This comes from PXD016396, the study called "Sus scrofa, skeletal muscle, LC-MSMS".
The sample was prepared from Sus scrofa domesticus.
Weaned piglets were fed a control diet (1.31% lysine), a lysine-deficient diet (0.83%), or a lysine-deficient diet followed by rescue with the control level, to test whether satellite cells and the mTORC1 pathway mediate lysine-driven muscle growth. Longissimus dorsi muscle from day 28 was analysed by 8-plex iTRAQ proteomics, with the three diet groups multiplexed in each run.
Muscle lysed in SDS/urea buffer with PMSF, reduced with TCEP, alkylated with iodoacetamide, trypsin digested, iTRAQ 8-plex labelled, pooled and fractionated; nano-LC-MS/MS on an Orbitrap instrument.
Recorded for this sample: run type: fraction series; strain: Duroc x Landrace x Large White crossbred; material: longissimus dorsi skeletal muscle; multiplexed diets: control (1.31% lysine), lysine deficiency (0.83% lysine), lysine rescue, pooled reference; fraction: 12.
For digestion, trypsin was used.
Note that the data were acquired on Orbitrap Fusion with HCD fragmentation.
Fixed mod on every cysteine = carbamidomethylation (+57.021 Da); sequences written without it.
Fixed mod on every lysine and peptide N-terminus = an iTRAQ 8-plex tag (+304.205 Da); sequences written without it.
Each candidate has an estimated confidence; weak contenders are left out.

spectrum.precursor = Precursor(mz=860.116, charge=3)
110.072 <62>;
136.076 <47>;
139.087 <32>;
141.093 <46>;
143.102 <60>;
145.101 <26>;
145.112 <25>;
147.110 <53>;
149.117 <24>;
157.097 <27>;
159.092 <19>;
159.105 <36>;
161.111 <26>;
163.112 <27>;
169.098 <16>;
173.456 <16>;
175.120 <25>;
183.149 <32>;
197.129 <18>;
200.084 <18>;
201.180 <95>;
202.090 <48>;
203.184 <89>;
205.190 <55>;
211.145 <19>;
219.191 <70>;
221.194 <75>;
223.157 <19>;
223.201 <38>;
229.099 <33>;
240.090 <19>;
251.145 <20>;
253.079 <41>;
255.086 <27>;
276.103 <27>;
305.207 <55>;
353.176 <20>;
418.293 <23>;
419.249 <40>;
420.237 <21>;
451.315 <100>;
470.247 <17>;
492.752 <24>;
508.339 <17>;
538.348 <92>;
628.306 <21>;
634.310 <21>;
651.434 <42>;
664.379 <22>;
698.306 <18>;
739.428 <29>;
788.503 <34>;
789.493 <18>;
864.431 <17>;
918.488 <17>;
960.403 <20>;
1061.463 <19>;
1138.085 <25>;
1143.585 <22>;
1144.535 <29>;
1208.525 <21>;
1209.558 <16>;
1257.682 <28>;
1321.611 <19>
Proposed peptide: M(ox)MDFDTFLPMLQHISK
Reliability: 55%
Could also be: MM(ox)DFDTFLPMLQHISK 45%
Observed mass: 2577.326 Da
Ion assignments (first sequence): y1 (451.315) | y2 (538.348) | imm. H (110.072) | y3 (651.434) | y4 (788.503) | b7 (1208.525) | b5 (960.403) | b6 (1061.463) | b8 (1321.611) | b3 (698.306)